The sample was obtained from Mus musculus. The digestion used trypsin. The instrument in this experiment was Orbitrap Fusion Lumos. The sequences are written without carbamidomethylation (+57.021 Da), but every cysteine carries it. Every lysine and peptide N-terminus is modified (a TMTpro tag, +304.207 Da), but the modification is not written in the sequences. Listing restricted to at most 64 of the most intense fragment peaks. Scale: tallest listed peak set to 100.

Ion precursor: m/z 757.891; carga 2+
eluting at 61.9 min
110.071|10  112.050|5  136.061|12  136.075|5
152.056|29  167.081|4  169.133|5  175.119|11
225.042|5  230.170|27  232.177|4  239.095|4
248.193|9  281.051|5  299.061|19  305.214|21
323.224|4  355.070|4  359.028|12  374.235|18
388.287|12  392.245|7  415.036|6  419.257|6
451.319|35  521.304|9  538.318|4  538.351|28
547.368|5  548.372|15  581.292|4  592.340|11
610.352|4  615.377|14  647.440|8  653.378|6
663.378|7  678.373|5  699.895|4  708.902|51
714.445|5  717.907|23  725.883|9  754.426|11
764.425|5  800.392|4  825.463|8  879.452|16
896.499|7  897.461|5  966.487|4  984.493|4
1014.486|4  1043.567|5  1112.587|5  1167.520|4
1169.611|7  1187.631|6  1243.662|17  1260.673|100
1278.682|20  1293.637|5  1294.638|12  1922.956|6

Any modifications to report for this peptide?
Yes. Present: phosphorylation on S1.

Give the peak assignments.
y1 +K (451.319), y2 +S (538.351), y3 +D (653.378), y4 +T (754.426), y5 +A (825.463), y6 +A (896.499), y7 +F (1043.567), b2-H3PO4 (521.304), b3-H3PO4 (592.340), b4-H3PO4 (663.378), b5-H3PO4 (764.425), b6-H3PO4 (879.452), b7-H3PO4 (966.487), precursor-H3PO4²⁺ (708.902), tag ion (305.214)

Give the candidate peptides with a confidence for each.
S[Phospho]FAATDSK
Certainty: 99%

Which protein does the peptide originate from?
Solute carrier family 66 member 2 (Slc66a2, Q80XM9), residues 110 to 117.

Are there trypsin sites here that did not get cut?
Count: 0.

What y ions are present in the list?
y1, y2, y3, y4, y5, y6 and y7.